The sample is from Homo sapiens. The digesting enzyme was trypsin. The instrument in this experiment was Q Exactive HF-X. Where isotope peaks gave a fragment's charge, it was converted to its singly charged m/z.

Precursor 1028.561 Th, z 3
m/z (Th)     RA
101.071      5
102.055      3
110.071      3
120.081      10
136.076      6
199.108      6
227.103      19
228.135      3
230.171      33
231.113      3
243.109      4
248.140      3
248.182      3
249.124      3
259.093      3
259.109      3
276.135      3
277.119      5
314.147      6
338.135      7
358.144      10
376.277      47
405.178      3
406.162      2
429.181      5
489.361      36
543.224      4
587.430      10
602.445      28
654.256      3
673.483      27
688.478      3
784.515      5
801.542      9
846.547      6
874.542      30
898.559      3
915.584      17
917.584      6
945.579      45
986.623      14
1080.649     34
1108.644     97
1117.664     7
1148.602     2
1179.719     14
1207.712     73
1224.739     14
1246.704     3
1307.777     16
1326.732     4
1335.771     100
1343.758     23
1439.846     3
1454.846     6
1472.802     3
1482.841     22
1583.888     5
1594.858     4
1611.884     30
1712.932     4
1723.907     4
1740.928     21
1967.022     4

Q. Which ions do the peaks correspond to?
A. imm Q = 101.071; imm E = 102.055; imm F = 120.081; imm Y = 136.076; internal-EP-CO = 199.108; internal-EP = 227.103; internal-VQ = 228.135; cleaved tag = 230.171; internal-NQ = 243.109; internal-QF-CO = 248.140; internal-FE-CO = 249.124; internal-EE = 259.093; internal-FE-H2O = 259.109; internal-QF = 276.135; internal-FE = 277.119; internal-ANQ = 314.147; internal-PEM = 358.144; y1+ = 376.277; internal-QFE = 405.178; internal-FEE = 406.162; internal-PEMA = 429.181; y2+ = 489.361; internal-PEMAN = 543.224; b1+ = 587.430; y3+ = 602.445; y4+ = 673.483; b2+ = 688.478; y5-NH3+ = 784.515; y5+ = 801.542; a4+ = 846.547; b4+ = 874.542; y6-NH3+ = 898.559; y6+ = 915.584; a5+ = 917.584; b5+ = 945.579; y7+ = 986.623; a6+ = 1080.649; b6+ = 1108.644; y8+ = 1117.664; a7+ = 1179.719; b7+ = 1207.712; y9+ = 1246.704; a8+ = 1307.777; y10-NH3+ = 1326.732; b8+ = 1335.771; y10+ = 1343.758; a9+ = 1454.846; y11+ = 1472.802; b9+ = 1482.841; a10+ = 1583.888; b10-NH3+ = 1594.858; b10+ = 1611.884; a11+ = 1712.932; b11-NH3+ = 1723.907; b11+ = 1740.928; b13+ = 1967.022

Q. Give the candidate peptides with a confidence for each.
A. (tmt)-K(tmt)TGEAYVQFEEPEMANQALLK(tmt)
Confidence: 99%

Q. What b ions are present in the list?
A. b1, b2, b4, b5, b6, b7, b8, b9, b10, b11 and b13.